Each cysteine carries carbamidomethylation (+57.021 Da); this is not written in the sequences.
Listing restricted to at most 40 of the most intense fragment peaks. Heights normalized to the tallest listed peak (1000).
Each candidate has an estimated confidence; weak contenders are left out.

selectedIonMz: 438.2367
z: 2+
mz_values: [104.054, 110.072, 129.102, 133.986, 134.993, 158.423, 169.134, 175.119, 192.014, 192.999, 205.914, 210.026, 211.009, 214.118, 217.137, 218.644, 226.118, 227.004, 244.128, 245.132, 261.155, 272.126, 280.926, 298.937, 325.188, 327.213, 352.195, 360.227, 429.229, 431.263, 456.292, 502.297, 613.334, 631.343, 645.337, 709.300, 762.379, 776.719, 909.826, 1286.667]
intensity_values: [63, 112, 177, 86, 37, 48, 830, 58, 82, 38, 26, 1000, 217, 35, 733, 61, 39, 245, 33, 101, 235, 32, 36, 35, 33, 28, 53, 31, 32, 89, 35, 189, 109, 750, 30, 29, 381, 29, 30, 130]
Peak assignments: 261.155 [y2] | 360.227 [y3] | 431.263 [y4] | 502.297 [y5] | 631.343 [y6] | 762.379 [y7] | 245.132 [b2] | 129.102 [y1-H2O] | 244.128 [y2-NH3] | 613.334 [y6-H2O] | 217.137 [a2] | 429.229 [parent-H2O 2+] | 214.118 [VN internal] | 272.126 [EAA internal] | 104.054 [Imm-M]
ID: LMEAAVNK, 99%
Modified residues: none
Molecular formula: C37H66N10O12S
Calculated mass: 874.4582 Da
Mass error: +0.7 ppm
Share of listed intensity explained: 47%
From protein: Glucose-1-phosphate thymidylyltransferase 1 (rfbA, P37744)
Order not shown by the fragments: N7-K8

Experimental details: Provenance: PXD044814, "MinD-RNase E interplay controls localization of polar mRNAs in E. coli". This one is from Escherichia coli. Proteolysis was carried out with trypsin. The mass spectrometer was Q Exactive Plus. Where isotope peaks gave a fragment's charge, it was converted to its singly charged m/z.